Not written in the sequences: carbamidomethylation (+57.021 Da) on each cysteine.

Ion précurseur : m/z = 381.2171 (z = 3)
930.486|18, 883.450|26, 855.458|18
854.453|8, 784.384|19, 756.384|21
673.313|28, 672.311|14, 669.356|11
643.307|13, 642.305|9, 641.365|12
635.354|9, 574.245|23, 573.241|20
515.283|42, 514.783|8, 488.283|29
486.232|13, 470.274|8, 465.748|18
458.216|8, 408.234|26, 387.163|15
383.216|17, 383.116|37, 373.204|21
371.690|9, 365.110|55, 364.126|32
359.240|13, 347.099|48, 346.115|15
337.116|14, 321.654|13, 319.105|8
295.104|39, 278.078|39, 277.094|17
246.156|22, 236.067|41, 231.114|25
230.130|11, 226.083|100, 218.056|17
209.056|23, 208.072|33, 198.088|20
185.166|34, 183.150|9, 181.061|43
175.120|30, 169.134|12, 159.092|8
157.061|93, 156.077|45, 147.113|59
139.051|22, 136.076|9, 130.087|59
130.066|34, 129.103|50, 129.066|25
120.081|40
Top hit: IVDDRWPIK
Match confidence: high, 90%
Competing matches: none close
PTMs: none | Molecular formula: C53H84N14O14 | Explained intensity: 13% | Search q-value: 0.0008 | Source protein: cGMP-dependent protein kinase (CHLRE_12g493250v5, A8JDQ7) | Protein's organism: Chlamydomonas reinhardtii
Fragment matches:
m/z 129.103: y1-18
m/z 130.087: y1-17
m/z 147.113: y1
m/z 159.092: imm W
m/z 185.166: a2
m/z 514.783: y8^2

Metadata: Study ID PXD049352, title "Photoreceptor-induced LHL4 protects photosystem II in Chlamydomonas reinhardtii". The sample derives from Chlamydomonas reinhardtii. Digestion protease: trypsin. The mass spectrometer was Orbitrap Exploris 480.